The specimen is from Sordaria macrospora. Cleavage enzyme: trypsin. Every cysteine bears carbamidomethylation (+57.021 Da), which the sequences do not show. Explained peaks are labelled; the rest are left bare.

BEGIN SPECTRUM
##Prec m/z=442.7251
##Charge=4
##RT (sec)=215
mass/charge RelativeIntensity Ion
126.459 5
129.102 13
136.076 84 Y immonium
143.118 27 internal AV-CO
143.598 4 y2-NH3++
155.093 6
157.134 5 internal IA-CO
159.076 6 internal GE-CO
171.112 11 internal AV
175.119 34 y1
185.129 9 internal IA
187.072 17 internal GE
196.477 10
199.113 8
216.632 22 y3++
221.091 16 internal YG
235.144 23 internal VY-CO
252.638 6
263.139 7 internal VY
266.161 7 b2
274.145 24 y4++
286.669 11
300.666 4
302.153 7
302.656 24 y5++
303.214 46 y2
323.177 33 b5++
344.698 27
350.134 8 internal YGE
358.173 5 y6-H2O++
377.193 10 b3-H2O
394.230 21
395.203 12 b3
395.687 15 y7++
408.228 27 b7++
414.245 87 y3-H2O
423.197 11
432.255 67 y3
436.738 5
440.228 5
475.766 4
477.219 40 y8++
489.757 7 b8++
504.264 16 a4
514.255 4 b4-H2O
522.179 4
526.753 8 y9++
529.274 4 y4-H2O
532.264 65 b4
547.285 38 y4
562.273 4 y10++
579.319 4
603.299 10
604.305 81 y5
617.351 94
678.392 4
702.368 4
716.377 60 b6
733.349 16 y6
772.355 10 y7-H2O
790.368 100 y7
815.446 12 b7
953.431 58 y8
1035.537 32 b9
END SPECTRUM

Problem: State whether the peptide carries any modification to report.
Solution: Yes, the peptide bears deamidation on N12.

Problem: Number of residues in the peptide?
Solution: Length: 15 residues.

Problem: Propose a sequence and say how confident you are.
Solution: HKEHIAVYGEGN(deam)EKR
Reliability: very high

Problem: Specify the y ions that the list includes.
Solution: y1, y2, y3, y4, y5, y6, y7, y8, y9 and y10.

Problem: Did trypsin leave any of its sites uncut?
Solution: n = 2; after K2 and K14.

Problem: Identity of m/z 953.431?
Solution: What appears at m/z 953.431 is y8, namely the last 8 residues (YGEGNEKR), charge 1+.